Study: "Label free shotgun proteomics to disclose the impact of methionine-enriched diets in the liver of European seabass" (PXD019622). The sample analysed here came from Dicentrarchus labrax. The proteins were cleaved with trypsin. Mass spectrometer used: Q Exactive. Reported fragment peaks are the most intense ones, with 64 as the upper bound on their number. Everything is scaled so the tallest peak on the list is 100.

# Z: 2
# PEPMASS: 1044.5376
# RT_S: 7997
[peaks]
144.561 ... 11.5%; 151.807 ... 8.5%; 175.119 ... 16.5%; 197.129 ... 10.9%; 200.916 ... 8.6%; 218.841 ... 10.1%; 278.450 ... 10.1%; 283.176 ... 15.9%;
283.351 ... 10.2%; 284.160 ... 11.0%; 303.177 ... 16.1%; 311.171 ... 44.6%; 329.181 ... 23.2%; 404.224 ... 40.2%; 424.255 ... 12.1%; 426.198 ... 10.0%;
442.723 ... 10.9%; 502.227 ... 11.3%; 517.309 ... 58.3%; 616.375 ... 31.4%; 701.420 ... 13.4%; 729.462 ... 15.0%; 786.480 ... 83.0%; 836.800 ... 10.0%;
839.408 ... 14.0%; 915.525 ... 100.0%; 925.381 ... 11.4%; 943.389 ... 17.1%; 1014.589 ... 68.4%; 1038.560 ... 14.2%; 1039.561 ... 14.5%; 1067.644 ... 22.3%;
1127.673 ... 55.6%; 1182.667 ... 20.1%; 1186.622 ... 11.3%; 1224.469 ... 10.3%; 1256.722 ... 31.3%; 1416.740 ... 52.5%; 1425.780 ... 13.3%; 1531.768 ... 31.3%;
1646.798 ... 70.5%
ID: LGGTIDDC(cam)ELVEGLVLTQR (confidence 99%)
Mods: carbamidomethylation on C8 | Elemental formula: C88H150N24O32S | Error: +1.8 ppm | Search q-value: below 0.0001 | Protein: T-complex protein 1 subunit delta (cct4, A0A8C4GZ95) | Protein positions: 213-231 | Protein's organism: Dicentrarchus labrax | Order not fixed by the main ion series: L1-T4
Fragment matches:
y8: 915.525
y7: 786.480
y14: 1646.798
y9: 1014.589
y4: 517.309
y10: 1127.673
y12: 1416.740
b4-H2O: 311.171
y3: 404.224
y5: 616.375
y11: 1256.722
y13: 1531.768
b4: 329.181
b9-H2O: 943.389
y1: 175.119
y2: 303.177
y6: 729.462
b5-H2O: 424.255